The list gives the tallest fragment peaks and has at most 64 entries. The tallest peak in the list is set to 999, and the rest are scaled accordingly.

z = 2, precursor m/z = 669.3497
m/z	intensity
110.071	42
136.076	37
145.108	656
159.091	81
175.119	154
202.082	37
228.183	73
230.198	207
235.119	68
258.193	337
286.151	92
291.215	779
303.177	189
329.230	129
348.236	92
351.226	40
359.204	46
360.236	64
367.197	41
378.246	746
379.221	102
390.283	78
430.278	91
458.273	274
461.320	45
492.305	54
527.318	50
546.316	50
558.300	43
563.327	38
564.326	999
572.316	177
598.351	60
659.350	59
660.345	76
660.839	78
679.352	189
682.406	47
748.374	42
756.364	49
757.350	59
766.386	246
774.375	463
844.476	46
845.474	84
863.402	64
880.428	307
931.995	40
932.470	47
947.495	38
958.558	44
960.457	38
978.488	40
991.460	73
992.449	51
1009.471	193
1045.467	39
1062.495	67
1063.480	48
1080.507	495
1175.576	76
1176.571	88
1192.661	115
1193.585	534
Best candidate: [+144.1021]-LAENSDWSK[+144.1021], 99%
Mods: an iTRAQ 4-plex tag on the N-terminus and an iTRAQ 4-plex tag on K9
Molecular formula: C53[13C]6H92N14[15N]2O19
Calculated monoisotopic mass: 1336.6867 Da
Matched intensity: 74%
Backbone bonds with an ion: 8 of 8
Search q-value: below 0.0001
From protein: Adhesion G-protein coupled receptor G2 (Adgrg2, Q8CJ12)
Position in protein: 893-901
Organism: Mus musculus
Precursor neutral mass: 1336.685 Da
Fragment ions: 145.11 = intact tag; 159.09 = immonium W; 202.08 = int. NS; 230.20 = a1; 258.19 = b1; 291.22 = y1; 329.23 = b2; 360.24 = y2-H2O; 378.25 = y2; 430.28 = a3; 458.27 = b3; 546.32 = y3-H2O; 564.33 = y3; 572.32 = b4; 659.35 = b5; 660.35 = prec-H2O++; 660.84 = prec-NH3++; 679.35 = y4; 748.37 = y5-H2O; 756.36 = b6-H2O; 757.35 = b6-NH3; 766.39 = y5; 774.38 = b6; 863.40 = y6-NH3; 880.43 = y6; 960.46 = b7; 991.46 = y7-H2O; 992.45 = y7-NH3; 1009.47 = y7; 1062.50 = y8-H2O; 1063.48 = y8-NH3; 1080.51 = y8

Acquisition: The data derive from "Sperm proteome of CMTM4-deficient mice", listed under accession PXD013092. Species of origin: Mus musculus. Experimental condition: material: sperm; itraq mix: Cmtm4 knockout and wild type. The enzyme used for digestion was trypsin. The peptides were measured on Q Exactive.